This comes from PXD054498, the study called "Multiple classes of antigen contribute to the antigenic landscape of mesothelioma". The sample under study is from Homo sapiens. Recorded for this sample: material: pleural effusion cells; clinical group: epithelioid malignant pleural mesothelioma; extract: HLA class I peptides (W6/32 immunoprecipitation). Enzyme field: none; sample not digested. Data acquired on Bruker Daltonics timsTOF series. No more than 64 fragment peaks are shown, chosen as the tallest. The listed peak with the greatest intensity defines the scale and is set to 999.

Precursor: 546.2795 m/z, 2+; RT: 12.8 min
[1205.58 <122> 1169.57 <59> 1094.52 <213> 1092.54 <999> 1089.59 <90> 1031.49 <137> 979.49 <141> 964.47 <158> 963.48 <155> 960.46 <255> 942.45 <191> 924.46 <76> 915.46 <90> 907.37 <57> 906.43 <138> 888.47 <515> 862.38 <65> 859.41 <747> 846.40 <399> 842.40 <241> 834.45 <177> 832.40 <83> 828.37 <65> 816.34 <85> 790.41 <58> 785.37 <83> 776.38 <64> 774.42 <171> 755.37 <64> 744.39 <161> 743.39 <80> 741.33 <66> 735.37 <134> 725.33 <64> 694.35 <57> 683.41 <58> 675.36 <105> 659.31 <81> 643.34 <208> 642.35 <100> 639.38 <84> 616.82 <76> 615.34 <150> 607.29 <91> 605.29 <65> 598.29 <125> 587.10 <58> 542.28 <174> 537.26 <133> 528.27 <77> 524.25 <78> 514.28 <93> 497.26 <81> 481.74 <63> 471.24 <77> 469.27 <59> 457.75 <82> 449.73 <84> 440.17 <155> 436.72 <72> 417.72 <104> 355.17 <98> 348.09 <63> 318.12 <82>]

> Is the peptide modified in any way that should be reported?
No, there is none to report.

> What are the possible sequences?
KENVATTDTL
Reliability: secure

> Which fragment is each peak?
* 859.41 = b8
* 960.46 = b9
* 842.40 = b8-NH3
* 643.34 = b6
* 942.45 = b9-H2O
* 834.45 = y8
* 542.28 = b5
* 744.39 = b7
* 964.47 = y9 M+1
* 963.48 = y9
* 615.34 = a6
* 537.26 = parent-H2O²⁺
* 355.17 = b3-NH3
* 318.12 = int. TTD
* 471.24 = b4